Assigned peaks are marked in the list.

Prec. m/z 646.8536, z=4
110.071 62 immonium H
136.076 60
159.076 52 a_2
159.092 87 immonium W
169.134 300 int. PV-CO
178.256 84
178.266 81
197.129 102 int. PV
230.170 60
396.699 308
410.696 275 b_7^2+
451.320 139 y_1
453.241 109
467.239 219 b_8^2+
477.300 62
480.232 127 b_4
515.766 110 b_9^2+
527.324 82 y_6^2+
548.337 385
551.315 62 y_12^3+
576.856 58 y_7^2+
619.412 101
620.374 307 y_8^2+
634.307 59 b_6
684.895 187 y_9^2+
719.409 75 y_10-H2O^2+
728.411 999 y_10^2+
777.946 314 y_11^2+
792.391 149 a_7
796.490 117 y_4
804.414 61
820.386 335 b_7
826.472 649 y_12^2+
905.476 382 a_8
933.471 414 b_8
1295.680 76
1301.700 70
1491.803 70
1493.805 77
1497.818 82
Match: DAHRPGWLPVSESVTRPTFK[+304.2071]
Posterior probability: 0.99
Modifications: a TMTpro tag on K20 | Molecular formula: C111[13C]7H183N31[15N]2O32 | Monoisotopic mass: 2583.3882 Da | Intensity explained: 77% | Backbone bonds with an ion: 12 of 19 | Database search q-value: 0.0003 | Neutral mass: 2583.385 Da

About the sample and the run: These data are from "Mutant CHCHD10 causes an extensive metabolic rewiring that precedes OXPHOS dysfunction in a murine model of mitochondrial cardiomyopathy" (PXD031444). The sample comes from Mus musculus. Sample conditions: material: heart. The digestion used trypsin. Fragment spectra were generated by HCD and measured on Orbitrap Fusion Lumos.